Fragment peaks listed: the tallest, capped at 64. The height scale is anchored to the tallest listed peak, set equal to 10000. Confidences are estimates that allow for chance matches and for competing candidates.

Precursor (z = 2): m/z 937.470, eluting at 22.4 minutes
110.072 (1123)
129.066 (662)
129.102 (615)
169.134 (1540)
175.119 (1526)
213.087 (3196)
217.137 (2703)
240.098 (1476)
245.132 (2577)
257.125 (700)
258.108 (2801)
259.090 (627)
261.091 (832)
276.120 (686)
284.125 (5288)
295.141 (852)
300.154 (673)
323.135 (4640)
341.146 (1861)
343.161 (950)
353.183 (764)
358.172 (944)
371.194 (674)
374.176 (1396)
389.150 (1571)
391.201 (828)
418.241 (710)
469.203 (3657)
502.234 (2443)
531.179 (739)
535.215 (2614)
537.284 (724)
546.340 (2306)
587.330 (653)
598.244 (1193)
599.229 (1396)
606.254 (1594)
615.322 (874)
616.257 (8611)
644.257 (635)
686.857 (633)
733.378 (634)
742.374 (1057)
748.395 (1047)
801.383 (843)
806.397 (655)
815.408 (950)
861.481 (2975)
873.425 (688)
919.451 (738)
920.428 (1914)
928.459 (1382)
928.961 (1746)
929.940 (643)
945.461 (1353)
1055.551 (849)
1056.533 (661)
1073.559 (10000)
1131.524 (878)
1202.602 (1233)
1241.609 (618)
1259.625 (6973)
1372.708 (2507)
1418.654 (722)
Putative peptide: LMEQLGEPDLSDKDRK
Assignment confidence: 99%
Modifications: none
Molecular formula: C78H132N22O29S
Monoisotopic mass: 1872.9251 Da
Bonds covered: 10 of 15
Protein: Acetyl-CoA carboxylase 2 (ACACB, O00763)
Organism: Homo sapiens
Order not fixed by the main ion series: L1-M2, P8-D9, S11-D12, D14-K16
Explained peaks:
| m/z | ion |
|---|---|
| 129.102 | y1-H2O |
| 213.087 | PD internal |
| 217.137 | a2 |
| 240.098 | EQ-H2O internal |
| 245.132 | b2 |
| 258.108 | EQ internal |
| 261.091 | ME internal |
| 284.125 | GEP internal |
| 300.154 | LGE internal |
| 353.183 | EQL-H2O internal |
| 371.194 | EQL internal |
| 374.176 | b3 |
| 389.150 | MEQ internal |
| 418.241 | y3 |
| 502.234 | b4 |
| 537.284 | y9^2 |
| 546.340 | y4 |
| 615.322 | b5 |
| 686.857 | y12^2 |
| 742.374 | y13-NH3^2 |
| 748.395 | y6 |
| 801.383 | b7 |
| 806.397 | y14-H2O^2 |
| 815.408 | y14^2 |
| 861.481 | y7 |
| 928.459 | prec-H2O^2 |
| 928.961 | prec-NH3^2 |
| 1055.551 | y9-H2O |
| 1056.533 | y9-NH3 |
| 1073.559 | y9 |
| 1202.602 | y10 |
| 1241.609 | y11-H2O |
| 1259.625 | y11 |
| 1372.708 | y12 |

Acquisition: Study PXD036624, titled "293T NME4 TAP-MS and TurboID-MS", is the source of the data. Source species: Homo sapiens. The sample: strain: HEK293T; material: cells; treatment: bait: NME4. Proteolysis was carried out with trypsin. Fragmentation by HCD; spectra measured on Q Exactive HF.